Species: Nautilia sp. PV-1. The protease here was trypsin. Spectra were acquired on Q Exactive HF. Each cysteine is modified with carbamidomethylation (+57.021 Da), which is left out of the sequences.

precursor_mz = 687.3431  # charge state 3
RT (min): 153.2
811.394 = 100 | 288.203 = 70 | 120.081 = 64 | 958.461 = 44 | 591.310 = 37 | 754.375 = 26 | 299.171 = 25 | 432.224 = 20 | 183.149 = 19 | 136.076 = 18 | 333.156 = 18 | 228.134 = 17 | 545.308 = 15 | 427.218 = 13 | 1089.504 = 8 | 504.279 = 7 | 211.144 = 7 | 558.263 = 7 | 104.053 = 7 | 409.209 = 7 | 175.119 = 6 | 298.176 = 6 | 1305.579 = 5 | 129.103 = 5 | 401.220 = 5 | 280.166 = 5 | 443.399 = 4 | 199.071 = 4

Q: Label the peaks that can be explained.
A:
175.119: y1 +R
288.203: y2 +L
504.279: y4 +TD
591.310: y5 +S
754.375: y6 +Y
811.394: y7 +G
958.461: y8 +F
1089.504: y9 +M
1305.579: y11 +SE
228.134: b2 +IN
299.171: b3 +A
545.308: b5 +FV
183.149: PL-CO internal
211.144: PL internal
280.166: PLS-H2O internal
298.176: PLS internal
333.156: NAF internal
427.218: PLSE internal
432.224: NAFV internal
558.263: PLSEM internal
104.053: imm(M)
120.081: imm(F)
136.076: imm(Y)

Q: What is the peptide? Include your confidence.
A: INAFVPLSEMFGYSTDLR
Est. probability: 0.99

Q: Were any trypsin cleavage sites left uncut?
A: It has none.